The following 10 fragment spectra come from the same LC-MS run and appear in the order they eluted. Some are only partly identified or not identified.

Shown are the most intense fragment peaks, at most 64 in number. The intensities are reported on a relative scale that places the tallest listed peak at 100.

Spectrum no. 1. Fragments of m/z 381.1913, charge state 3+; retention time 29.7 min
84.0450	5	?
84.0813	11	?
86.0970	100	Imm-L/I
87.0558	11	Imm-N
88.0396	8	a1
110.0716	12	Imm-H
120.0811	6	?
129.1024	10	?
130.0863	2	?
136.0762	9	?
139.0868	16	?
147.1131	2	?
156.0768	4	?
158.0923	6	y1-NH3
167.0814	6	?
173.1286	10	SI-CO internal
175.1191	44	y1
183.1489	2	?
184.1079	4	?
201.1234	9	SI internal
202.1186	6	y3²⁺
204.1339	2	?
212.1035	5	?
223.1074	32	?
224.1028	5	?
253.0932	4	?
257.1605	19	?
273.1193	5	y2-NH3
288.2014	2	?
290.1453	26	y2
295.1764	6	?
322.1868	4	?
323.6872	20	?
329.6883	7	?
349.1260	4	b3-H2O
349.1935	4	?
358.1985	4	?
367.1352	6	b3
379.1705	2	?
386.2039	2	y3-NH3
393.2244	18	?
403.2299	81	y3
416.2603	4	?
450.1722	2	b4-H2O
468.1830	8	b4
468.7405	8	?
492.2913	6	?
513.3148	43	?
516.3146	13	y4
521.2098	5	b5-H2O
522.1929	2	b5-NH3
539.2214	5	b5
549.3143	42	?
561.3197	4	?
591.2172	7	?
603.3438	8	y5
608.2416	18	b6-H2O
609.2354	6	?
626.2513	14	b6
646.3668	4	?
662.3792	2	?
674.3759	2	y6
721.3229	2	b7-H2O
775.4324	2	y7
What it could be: {"N(deam)NHTASILDR": 0.65, "NN(deam)HTASILDR": 0.30}
Too few site-determining ions to place the modification firmly.
Taxon: Homo sapiens

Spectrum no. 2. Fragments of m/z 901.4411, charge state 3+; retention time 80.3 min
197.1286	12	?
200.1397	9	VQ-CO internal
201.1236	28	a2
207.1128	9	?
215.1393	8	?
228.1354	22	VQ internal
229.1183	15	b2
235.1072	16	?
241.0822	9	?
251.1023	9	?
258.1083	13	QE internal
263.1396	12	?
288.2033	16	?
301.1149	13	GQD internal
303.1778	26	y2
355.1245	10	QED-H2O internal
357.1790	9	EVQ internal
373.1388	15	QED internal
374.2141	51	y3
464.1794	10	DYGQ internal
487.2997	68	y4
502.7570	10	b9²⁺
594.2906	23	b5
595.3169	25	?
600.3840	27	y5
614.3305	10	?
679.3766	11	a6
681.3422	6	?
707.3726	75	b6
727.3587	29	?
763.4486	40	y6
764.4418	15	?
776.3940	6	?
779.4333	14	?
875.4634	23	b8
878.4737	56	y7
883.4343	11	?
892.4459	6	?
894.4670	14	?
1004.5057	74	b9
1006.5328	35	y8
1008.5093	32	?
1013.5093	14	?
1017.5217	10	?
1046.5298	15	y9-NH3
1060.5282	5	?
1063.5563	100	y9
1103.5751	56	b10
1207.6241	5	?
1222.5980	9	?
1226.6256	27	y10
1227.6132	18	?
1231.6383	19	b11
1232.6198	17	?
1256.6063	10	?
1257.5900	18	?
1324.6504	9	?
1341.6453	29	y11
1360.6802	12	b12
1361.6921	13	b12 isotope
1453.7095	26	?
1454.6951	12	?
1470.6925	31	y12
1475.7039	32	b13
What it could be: {"DILDHLPAEVQEDYGQDYILAQR selected as M+1": 0.90}
Monoisotopic mass: 2700.3031 Da
Taxon: Homo sapiens

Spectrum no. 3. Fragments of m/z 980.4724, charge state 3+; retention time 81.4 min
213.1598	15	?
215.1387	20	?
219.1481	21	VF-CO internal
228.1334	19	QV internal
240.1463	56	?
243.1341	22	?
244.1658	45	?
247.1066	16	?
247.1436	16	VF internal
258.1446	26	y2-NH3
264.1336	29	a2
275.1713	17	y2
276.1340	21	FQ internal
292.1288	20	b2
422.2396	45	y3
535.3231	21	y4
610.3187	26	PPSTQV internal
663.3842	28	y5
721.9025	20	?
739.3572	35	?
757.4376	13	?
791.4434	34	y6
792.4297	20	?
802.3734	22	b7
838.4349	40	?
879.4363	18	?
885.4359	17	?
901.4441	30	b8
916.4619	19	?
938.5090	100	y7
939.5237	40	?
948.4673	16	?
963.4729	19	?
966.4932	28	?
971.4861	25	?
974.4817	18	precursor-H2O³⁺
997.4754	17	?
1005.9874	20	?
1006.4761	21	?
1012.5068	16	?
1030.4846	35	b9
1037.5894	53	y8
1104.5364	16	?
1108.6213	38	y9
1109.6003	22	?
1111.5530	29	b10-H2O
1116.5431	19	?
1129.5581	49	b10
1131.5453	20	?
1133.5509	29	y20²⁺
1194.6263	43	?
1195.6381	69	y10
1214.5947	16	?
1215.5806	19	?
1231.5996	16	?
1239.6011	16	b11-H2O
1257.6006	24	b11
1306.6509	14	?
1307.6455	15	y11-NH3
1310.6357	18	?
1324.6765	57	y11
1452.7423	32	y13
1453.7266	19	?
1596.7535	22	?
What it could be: {"QYPPSTQVEVQN(deam)DGAESAVFQQLFQK": 0.75, "QYPPSTQVEVQ(deam)NDGAESAVFQQLFQK": 0.20}
Too few site-determining ions to place the modification firmly.
Taxon: Homo sapiens

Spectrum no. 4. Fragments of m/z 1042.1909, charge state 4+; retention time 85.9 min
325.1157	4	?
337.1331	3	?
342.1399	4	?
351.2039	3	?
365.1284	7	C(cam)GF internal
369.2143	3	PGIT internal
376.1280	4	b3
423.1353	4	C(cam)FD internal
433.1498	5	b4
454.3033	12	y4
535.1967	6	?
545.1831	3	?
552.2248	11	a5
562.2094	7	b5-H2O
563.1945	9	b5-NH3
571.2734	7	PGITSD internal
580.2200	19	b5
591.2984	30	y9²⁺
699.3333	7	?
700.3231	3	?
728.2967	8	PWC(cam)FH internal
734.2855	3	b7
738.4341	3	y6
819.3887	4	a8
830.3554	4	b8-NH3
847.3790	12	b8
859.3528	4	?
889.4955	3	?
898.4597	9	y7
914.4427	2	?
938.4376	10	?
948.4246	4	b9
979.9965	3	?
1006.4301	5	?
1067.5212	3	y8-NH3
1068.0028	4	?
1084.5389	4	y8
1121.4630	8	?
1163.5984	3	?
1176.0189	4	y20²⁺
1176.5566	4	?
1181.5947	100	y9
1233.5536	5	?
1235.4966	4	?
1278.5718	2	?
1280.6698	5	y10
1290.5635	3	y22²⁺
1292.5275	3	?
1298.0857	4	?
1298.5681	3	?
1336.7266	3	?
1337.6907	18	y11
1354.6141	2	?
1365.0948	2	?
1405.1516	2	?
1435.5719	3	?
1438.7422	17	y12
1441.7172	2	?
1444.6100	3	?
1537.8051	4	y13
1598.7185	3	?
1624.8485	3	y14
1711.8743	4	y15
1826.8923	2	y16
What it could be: {"TNC(cam)GFPGITSDQC(cam)FDNGC(cam)C(cam)FDSSVTGVPWC(cam)FHPLPK selected as M+1": 0.70, "TNC(cam)GFPGITSDQC(cam)FDN(deam)GC(cam)C(cam)FDSSVTGVPWC(cam)FHPLPK": 0.20}
Taxon: Homo sapiens

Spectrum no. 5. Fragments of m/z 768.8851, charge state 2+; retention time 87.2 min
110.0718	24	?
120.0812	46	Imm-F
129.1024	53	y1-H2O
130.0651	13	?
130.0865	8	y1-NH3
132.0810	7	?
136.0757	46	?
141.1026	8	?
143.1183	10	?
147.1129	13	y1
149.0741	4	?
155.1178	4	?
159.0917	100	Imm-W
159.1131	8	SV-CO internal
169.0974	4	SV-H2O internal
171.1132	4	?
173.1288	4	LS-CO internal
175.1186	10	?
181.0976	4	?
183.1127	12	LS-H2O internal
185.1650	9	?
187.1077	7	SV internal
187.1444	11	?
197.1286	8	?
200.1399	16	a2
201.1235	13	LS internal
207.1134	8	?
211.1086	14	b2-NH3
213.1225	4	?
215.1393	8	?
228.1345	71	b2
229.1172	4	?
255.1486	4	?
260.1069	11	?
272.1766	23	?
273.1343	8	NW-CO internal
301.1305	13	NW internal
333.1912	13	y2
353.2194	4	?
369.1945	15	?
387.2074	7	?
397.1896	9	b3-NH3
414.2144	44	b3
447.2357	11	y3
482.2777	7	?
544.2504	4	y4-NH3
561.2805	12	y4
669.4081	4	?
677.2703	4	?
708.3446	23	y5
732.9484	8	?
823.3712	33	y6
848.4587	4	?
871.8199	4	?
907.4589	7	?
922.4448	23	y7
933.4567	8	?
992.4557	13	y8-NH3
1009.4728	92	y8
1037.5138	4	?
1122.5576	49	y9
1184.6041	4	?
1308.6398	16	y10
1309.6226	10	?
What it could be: {"LNWLSVDFNNWK selected as M+1": 0.90}
Monoisotopic mass: 1534.7569 Da
Taxon: Homo sapiens

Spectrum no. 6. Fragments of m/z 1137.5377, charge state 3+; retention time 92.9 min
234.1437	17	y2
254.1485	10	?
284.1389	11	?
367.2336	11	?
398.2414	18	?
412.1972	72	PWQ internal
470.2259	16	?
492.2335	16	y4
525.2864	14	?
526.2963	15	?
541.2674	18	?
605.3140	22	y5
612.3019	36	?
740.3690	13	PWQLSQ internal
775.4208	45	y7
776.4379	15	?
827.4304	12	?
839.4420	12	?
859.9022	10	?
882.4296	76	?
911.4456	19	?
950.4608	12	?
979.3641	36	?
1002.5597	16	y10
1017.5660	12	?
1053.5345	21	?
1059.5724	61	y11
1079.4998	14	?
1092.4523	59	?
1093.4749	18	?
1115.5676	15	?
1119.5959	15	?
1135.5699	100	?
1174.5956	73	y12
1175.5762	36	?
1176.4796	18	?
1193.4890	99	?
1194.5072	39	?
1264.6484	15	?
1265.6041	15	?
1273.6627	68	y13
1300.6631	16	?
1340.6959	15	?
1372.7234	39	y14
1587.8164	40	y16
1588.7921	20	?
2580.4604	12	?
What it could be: {"(ac)-M(ox)NEDTGTDYITPWQLSQVVDGGGIGIIEESK": 0.90}
Monoisotopic mass: 3409.5871 Da
Taxon: Homo sapiens

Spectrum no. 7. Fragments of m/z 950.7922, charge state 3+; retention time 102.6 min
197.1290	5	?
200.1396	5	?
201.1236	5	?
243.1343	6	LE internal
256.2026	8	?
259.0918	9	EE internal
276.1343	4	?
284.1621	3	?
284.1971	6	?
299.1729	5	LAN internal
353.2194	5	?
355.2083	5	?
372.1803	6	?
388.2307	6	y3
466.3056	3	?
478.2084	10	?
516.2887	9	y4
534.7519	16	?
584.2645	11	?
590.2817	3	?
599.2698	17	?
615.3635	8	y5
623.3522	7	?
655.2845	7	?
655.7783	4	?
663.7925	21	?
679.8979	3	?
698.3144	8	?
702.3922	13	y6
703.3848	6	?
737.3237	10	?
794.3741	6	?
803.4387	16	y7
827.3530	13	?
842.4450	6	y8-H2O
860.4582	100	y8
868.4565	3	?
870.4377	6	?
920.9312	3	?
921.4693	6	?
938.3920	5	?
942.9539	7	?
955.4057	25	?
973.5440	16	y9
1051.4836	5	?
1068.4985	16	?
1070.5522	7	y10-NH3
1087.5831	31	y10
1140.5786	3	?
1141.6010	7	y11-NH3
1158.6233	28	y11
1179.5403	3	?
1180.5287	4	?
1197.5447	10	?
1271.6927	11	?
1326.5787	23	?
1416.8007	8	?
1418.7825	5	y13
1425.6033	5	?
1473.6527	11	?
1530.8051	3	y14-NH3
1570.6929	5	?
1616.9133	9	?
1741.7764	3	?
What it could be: {"(ac)-M(ox)GSENLNEQLEEFLANIGTSVQNVR": 0.90}
Monoisotopic mass: 2849.3502 Da
Taxon: Homo sapiens

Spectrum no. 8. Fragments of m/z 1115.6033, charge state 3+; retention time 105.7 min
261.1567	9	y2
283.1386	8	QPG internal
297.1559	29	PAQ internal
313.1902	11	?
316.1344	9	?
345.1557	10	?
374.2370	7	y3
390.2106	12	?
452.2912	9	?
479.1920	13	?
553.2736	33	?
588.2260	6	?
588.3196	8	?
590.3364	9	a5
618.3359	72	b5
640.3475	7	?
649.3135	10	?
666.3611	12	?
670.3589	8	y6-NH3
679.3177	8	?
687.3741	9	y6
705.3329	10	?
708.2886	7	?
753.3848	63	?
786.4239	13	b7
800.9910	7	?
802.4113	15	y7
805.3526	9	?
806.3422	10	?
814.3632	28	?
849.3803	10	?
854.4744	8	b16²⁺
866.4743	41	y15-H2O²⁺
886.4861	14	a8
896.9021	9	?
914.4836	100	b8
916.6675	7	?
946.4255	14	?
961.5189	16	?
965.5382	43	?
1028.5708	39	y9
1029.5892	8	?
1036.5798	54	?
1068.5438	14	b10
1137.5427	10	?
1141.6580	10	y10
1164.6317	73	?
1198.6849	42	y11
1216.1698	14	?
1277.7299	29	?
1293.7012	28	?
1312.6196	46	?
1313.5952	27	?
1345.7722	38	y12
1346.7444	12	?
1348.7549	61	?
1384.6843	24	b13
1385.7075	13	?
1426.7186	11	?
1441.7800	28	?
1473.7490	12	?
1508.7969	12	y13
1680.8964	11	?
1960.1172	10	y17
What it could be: {"RFQSVPAQPGQTSPLLQYFGILLDQGQLNK selected as M+1": 0.90}
Monoisotopic mass: 3342.7725 Da
Taxon: Homo sapiens

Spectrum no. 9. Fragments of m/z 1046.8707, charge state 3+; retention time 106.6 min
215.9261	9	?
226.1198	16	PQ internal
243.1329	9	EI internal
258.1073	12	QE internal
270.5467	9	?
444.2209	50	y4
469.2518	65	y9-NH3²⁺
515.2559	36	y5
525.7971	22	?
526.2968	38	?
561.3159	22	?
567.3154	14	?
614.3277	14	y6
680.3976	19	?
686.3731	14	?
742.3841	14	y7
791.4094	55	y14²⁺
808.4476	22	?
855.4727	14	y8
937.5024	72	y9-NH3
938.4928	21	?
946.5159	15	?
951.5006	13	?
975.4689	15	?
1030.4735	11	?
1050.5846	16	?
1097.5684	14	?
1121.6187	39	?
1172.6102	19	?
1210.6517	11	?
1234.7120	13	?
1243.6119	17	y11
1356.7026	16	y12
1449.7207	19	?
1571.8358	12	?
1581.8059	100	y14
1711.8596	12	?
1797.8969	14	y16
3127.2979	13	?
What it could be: {"(carb)-M(ox)ALDALLQEIALSEPQLC(cam)EVLQVAGPDR": 0.90}
Monoisotopic mass: 3137.5737 Da
Taxon: Homo sapiens

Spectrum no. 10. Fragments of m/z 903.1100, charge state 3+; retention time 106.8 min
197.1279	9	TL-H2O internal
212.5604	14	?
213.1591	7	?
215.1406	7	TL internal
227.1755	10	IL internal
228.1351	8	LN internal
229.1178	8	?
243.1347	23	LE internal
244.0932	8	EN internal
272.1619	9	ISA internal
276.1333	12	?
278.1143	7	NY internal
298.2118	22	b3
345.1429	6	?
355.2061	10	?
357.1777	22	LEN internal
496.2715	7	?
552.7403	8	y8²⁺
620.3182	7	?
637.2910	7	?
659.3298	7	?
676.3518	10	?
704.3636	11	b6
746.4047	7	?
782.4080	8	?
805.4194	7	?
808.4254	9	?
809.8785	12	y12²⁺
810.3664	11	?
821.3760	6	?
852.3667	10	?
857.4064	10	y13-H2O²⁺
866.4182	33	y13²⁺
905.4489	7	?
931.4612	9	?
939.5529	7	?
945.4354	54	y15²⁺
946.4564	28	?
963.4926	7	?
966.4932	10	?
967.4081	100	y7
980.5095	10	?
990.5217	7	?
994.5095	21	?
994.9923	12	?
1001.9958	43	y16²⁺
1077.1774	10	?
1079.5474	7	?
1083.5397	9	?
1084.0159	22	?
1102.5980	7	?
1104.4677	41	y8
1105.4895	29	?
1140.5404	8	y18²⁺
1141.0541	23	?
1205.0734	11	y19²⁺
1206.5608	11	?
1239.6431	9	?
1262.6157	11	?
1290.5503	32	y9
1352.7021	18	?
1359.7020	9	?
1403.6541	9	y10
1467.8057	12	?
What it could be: {"AILENYISALNTLWHPEC(cam)FVC(cam)R selected as M+1": 0.90}
Monoisotopic mass: 2705.3094 Da
Taxon: Homo sapiens

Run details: organism=Homo sapiens. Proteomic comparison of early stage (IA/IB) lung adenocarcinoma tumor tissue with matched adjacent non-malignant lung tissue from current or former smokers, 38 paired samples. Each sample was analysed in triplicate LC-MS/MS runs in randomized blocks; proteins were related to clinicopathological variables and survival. Recorded for this sample: material: lung tissue; clinical group: lung adenocarcinoma tumor; method: nanoLC-MS/MS, Q Exactive Plus, data-dependent, label-free. Digested with trypsin. The data were collected using HCD fragmentation.